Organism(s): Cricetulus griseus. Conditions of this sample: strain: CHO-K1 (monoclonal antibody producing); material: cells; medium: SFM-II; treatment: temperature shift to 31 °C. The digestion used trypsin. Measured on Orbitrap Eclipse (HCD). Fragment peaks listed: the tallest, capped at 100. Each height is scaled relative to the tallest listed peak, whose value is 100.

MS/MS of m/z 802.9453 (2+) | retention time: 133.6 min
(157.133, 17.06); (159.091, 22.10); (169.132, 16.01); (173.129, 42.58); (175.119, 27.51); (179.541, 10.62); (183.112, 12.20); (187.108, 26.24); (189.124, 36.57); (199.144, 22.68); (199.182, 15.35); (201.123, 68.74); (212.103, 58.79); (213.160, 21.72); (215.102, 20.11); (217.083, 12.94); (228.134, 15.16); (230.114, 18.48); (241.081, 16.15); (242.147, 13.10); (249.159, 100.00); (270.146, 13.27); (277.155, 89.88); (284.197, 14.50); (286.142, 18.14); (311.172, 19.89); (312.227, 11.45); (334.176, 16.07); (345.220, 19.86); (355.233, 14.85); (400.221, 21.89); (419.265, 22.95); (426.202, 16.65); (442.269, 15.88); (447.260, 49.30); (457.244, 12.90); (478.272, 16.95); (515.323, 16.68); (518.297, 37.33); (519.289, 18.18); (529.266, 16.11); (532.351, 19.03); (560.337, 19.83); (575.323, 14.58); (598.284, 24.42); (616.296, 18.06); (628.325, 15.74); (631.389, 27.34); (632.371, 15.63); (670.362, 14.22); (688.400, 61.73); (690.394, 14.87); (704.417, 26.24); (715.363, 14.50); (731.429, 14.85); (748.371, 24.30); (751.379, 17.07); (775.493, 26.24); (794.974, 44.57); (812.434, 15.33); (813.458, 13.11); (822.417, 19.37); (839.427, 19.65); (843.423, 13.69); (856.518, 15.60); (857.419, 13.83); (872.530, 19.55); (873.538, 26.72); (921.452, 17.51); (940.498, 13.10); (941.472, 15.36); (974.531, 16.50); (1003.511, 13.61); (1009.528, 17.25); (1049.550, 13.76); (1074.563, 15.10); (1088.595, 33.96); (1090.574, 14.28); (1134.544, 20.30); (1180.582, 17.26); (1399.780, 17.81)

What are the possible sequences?
LYIGLAGLATDVQTVA
Assignment confidence: 0.99

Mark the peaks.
{"y2": 189.12, "a2": 249.16, "b2": 277.16, "int IGL": 284.20, "int YIG": 334.18, "int IGLA": 355.23, "y4-H2O": 400.22, "a4": 419.27, "b4": 447.26, "a5": 532.35, "b5": 560.34, "b6": 631.39, "b7": 688.40, "y7-H2O": 715.36, "b9": 872.53, "y10": 974.53, "b11": 1088.60}

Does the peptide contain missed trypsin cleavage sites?
Missed sites: 0.

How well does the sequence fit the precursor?
Expected m/z 802.9483; deviation -3.8 ppm.

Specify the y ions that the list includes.
y2 and y10.

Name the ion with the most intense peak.
It is a2 at m/z 249.159: the first 2 residues (LY), charge 1+, minus CO.